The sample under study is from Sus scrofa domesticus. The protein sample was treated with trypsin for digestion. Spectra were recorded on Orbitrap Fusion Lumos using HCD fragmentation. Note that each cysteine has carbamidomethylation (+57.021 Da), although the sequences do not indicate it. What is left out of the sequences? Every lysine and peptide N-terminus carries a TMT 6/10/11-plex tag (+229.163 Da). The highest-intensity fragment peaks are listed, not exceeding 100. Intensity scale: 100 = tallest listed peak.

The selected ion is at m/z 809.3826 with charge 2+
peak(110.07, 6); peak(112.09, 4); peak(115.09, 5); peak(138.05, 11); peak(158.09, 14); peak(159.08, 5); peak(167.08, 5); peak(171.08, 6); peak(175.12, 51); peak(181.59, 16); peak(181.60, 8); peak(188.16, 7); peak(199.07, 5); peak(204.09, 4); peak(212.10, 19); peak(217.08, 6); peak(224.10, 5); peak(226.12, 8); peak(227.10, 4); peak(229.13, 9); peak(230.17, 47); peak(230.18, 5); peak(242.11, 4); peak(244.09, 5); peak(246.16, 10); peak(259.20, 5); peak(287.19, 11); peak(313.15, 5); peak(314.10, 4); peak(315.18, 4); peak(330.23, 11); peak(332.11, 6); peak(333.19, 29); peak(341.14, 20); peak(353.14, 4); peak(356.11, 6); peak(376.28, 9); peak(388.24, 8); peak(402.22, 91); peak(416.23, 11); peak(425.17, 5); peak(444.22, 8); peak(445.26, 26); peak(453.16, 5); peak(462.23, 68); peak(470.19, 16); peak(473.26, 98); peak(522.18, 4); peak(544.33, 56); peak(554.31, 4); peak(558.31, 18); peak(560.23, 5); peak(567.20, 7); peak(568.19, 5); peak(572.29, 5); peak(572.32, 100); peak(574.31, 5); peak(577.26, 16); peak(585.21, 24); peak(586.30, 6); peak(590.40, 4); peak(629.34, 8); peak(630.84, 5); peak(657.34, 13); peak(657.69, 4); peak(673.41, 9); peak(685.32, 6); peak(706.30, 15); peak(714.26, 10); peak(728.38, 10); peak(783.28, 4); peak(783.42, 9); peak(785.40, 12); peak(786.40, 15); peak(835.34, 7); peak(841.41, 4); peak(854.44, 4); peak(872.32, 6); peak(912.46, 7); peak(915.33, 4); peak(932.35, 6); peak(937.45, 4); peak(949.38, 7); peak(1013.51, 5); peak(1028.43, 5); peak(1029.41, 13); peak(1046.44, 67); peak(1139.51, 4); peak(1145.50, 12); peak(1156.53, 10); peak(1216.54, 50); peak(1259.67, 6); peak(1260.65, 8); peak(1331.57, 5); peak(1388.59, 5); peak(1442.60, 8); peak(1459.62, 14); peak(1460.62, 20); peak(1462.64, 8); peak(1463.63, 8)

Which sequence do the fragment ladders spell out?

Neutral precursor mass: 1616.751 Da, from m/z 809.3826 at charge 2+.

y series read C-terminus first; origin at water plus a proton (19.018):
y1 175.12: +156.10 = R
y2 246.16: +71.04 = A
y3 333.19: +87.03 = S
y4 462.23: +129.04 = E
y5 577.26: +115.03 = D
y6 706.30: +129.04 = E
y7 835.34: +129.04 = E
y8 949.38: +114.04 = N
y9 1046.44: +97.06 = P
y10 1145.50: +99.06 = V
y11 1216.54: +71.04 = A
y12 1331.57: +115.03 = D
The last y ion falls 286.19 short of MH+, which corresponds to G with the terminal +229.16

b ions, from the N-terminus, starting at a proton (1.007):
b1 287.19: +286.18 = G with the terminal +229.16
b2 402.22: +115.03 = D
b3 473.26: +71.04 = A
b4 572.32: +99.06 = V
b6 783.42: +211.10 = a mass that would fit N + P
b7 912.46: +129.04 = E
b9 1156.53: +244.07 = a mass that would fit D + E, or M(+15.99) + P

So the match is GDAVPNEEDESAR, and its mass works out to 1616.748 Da.

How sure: 0.99
Fragment matches: 112.09 is imm R-NH3 | 158.09 is y_1-NH3+ | 159.08 is int SA | 175.12 is y_1+ | 199.07 is int ES-H2O | 212.10 is int PN | 217.08 is int ES | 229.13 is y_2-NH3+ | 230.17 is intact tag | 244.09 is int NE | 246.16 is y_2+ | 259.20 is a_1+ | 287.19 is b_1+ | 314.10 is int DES-H2O | 315.18 is y_3-H2O+ | 332.11 is int DES | 333.19 is y_3+ | 341.14 is int PNE | 402.22 is b_2+ | 444.22 is y_4-H2O+ | 445.26 is a_3+ | 462.23 is y_4+ | 470.19 is int PNEE | 473.26 is b_3+ | 544.33 is a_4+ | 554.31 is b_4-H2O+ | 560.23 is y_5-NH3+ | 572.32 is b_4+ | 577.26 is y_5+ | 585.21 is int PNEED | 706.30 is y_6+ | 714.26 is int PNEEDE | 783.42 is b_6+ | 835.34 is y_7+ | 912.46 is b_7+ | 932.35 is y_8-NH3+ | 949.38 is y_8+ | 1028.43 is y_9-H2O+ | 1029.41 is y_9-NH3+ | 1046.44 is y_9+ | 1139.51 is b_9-NH3+ | 1145.50 is y_10+ | 1156.53 is b_9+ | 1216.54 is y_11+ | 1331.57 is y_12+